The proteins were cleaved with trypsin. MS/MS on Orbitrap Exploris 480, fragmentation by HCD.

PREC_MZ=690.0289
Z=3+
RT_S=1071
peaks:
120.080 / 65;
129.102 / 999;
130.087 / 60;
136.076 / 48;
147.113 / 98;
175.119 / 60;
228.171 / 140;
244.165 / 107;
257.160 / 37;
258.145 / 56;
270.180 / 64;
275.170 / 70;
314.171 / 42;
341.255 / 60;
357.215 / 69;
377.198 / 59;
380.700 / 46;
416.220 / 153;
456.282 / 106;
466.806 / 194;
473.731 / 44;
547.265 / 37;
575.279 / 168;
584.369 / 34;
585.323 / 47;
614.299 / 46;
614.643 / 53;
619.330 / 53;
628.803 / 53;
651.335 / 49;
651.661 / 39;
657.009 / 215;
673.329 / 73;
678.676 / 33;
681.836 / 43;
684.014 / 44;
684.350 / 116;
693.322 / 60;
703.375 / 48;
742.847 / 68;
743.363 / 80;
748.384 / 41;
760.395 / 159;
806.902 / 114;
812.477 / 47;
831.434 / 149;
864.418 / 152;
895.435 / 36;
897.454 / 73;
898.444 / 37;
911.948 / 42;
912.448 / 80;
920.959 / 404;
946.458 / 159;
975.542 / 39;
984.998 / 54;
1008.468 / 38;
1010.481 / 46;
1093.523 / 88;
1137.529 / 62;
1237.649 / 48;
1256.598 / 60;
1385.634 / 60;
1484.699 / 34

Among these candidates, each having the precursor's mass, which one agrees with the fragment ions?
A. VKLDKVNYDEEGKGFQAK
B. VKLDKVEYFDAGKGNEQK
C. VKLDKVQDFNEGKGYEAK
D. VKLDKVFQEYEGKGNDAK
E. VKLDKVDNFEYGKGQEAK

B = VKLDKVEYFDAGKGNEQK.

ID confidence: 99%
Fragment assignments: F immonium at 120.080, y(1)-H2O at 129.102, y(1)-NH3 at 130.087, Y immonium at 136.076, y(1) at 147.113, b(2) at 228.171, y(2)-H2O at 257.160, y(2)-NH3 at 258.145, y(2) at 275.170, b(3) at 341.255, KLD internal at 357.215, y(7)²⁺ at 380.700, y(8)²⁺ at 416.220, b(4) at 456.282, y(9)²⁺ at 473.731, y(10)²⁺ at 547.265, y(5) at 575.279, b(5) at 584.369, b(10)²⁺ at 619.330, y(11)²⁺ at 628.803, y(17)³⁺ at 657.009, parent-H2O³⁺ at 684.014, parent-NH3³⁺ at 684.350, y(12)²⁺ at 693.322, y(6) at 703.375, y(13)²⁺ at 742.847, y(7)-NH3 at 743.363, y(7) at 760.395, y(14)²⁺ at 806.902, b(7) at 812.477, y(8) at 831.434, y(15)²⁺ at 864.418, b(16)²⁺ at 897.454, y(16)-H2O²⁺ at 911.948, y(16)-NH3²⁺ at 912.448, y(16)²⁺ at 920.959, y(9) at 946.458, b(8) at 975.542, y(17)²⁺ at 984.998, y(10) at 1093.523, b(10) at 1237.649, y(11) at 1256.598, y(12) at 1385.634, y(13) at 1484.699